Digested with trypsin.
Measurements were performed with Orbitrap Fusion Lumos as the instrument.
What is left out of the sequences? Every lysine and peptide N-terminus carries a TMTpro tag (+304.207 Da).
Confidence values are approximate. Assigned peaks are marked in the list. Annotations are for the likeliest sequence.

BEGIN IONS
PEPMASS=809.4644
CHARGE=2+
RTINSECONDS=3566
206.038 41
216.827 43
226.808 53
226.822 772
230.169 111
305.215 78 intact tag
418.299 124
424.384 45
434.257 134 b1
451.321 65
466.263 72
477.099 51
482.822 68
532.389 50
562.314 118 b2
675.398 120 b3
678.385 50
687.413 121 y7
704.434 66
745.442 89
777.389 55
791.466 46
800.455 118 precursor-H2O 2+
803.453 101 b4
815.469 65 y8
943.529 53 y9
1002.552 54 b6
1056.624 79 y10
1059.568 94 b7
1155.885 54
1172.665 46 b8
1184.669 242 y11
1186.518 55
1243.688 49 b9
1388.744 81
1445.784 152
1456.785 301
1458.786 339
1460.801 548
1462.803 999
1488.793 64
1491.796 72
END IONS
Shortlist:
- EQLQQAGLALSR: high
Elemental formula: C63[13C]7H121N19[15N]2O22
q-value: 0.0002
Observed mass: 1616.914 Da
Order taken from the database: L10-R12